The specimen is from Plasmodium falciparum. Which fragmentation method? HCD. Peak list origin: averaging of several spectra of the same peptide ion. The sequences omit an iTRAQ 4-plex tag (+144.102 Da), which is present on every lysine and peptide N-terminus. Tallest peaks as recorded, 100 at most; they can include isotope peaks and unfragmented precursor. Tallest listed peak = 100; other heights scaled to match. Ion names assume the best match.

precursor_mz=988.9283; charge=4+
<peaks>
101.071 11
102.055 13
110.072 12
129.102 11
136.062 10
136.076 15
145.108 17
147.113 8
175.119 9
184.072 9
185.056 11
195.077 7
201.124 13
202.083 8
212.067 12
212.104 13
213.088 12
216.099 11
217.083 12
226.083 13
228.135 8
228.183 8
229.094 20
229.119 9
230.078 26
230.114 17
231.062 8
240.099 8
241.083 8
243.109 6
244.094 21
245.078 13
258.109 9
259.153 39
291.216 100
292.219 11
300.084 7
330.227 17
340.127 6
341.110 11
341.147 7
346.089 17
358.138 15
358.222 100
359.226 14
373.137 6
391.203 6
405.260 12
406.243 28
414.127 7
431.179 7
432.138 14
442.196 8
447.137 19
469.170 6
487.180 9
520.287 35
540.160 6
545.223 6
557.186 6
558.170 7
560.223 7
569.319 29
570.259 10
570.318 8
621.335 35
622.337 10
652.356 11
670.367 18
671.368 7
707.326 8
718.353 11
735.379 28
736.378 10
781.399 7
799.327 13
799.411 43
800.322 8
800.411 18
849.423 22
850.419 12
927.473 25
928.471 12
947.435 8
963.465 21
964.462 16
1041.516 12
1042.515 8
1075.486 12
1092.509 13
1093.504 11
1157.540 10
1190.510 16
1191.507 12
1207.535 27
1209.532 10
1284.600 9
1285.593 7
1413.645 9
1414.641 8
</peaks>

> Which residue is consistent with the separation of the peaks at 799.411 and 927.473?
Observed 128.062, residue mass 128.059, matched to glutamine (Q).

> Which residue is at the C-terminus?
Lysine (K)

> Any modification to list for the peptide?
Negative.

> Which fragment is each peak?
| m/z | ion |
|---|---|
| 291.22 | y1+ +K |
| 406.24 | y2+ +D |
| 520.29 | y3+ +N |
| 621.34 | y4+ +T |
| 735.38 | y5+ +N |
| 849.42 | y6+ +N |
| 963.47 | y7+ +N |
| 1092.51 | y8+ +E |
| 1207.54 | y9+ +D |
| 259.15 | b1+ +N |
| 358.22 | b2+ +V |
| 569.32 | b4+ +PN |
| 670.37 | b5+ +T |
| 799.41 | b6+ +E |
| 927.47 | b7+ +Q |
| 1041.52 | b8+ +N |
| 1284.60 | b10+ +DQ |
| 1413.65 | b11+ +E |
| 1075.49 | y8-NH3+ |
| 1190.51 | y9-NH3+ |
| 652.36 | b5-H2O+ |
| 781.40 | b6-H2O+ |
| 330.23 | a2+ |
| 201.12 | DI-CO internal |
| 202.08 | ND-CO internal |
| 212.10 | PN internal |
| 216.10 | NT internal |
| 217.08 | TD internal |
| 228.14 | IN internal |
| 229.09 | NN internal |
| 229.12 | DI internal |
| 230.08 | ND internal |
| 230.11 | TQ internal |
| 231.06 | DD internal |
| 240.10 | EQ-H2O internal |
| 243.11 | QN internal |
| 244.09 | DQ internal |
| 245.08 | DE internal |
| 258.11 | EQ internal |
| 346.09 | DDD internal |
| 358.14 | QND internal |
| 373.14 | DQE internal |
| 431.18 | DSDI internal |
| 432.14 | NDSD internal |
| 442.20 | PNTE internal |
| 447.14 | TDDD internal |
| 487.18 | EQND internal |
| 570.26 | PNTEQ internal |
| 101.07 | immonium Q |
| 102.06 | immonium E |
| 145.11 | intact tag |
| 292.22 | y1+ iso1 |
| 359.23 | b2+ iso1 |
| 570.32 | b4+ iso1 |
| 622.34 | y4+ iso1 |
| 671.37 | b5+ iso1 |
| 736.38 | y5+ iso1 |
| 800.41 | b6+ iso1 |
| 850.42 | y6+ iso1 |
| 928.47 | b7+ iso1 |
| 964.46 | y7+ iso1 |
| 1042.52 | b8+ iso1 |
| 1093.50 | y8+ iso1 |
| 1191.51 | y9-NH3+ iso1 |
| 1285.59 | b10+ iso1 |
| 1414.64 | b11+ iso1 |

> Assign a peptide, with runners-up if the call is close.
- NVPNTEQNDQETQTDDDINDSDIDENNNTNDK	firm

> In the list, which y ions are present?
y1, y2, y3, y4, y5, y6, y7, y8 and y9.

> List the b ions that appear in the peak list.
b1, b2, b4, b5, b6, b7, b8, b10 and b11.